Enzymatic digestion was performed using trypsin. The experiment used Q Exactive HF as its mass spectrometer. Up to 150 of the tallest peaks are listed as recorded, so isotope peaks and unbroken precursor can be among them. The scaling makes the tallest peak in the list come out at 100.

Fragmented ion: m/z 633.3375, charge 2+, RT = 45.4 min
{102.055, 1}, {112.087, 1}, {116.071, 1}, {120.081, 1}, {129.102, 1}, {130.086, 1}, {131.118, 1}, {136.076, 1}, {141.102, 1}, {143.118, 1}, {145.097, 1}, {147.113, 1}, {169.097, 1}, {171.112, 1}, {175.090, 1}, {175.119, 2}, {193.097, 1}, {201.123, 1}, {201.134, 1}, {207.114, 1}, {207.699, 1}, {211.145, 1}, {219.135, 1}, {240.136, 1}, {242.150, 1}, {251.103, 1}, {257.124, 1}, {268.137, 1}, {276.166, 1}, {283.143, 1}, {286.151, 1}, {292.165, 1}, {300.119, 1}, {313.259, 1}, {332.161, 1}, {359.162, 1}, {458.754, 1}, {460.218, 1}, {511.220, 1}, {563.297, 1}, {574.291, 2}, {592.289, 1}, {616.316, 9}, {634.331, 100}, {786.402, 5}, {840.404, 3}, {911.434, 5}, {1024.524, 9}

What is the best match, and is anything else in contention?
LQLATFAVSC[Carbamidomethyl]R (highly likely)

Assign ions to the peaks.
1024.524 y9, 911.434 y8, 840.404 y7, 175.119 y1, 592.289 y5, 242.150 b2, 120.081 imm F, 171.112 internal AV, 143.118 internal AV-CO, 112.087 imm R-NH3

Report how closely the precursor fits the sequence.
We calculate m/z 633.3372, so the error is +0.5 ppm.

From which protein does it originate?
Uncharacterized protein (CHLRE_10g425700v5, A0A2K3D9G6), residues 380 to 390.

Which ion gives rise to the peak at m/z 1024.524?
That peak, m/z 1024.524, is y9: the last 9 residues (LATFAVSCR), charge 1+.